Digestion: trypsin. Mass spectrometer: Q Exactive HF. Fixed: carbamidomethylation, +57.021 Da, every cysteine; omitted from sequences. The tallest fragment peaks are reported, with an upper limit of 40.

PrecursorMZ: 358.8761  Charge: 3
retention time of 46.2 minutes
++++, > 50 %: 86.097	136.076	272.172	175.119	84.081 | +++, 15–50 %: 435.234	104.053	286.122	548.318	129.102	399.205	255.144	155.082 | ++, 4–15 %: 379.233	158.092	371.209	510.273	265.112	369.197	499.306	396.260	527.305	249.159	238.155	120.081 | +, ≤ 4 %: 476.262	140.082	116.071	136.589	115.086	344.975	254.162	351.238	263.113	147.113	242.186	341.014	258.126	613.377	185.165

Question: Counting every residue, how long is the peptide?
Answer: It contains 9 residues.

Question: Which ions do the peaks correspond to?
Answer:
ion	m/z
y1+ +R	175.119
y2+ +P	272.172
y2++	136.589
y3+ +Y	435.234
y4+ +L	548.318
b2+ +KL	242.186
b4+ +PG	396.260
b5+ +M	527.305
y1-NH3+	158.092
y2-H2O+	254.162
y2-NH3+	255.144
b4-NH3+	379.233
b5-NH3+	510.273
a5+	499.306
internal PG	155.082
internal PGM	286.122
internal LPGM	399.205
immonium K-NH3	84.081
immonium L/I	86.097
immonium M	104.053
immonium Y	136.076

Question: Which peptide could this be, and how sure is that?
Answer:
* KLPGMLYPR 99%

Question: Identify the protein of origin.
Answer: Beta-glucuronidase (DPMN_007002, A0A9D4MWH5), residues 28 to 36.

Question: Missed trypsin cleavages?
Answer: 1 altogether: after K1.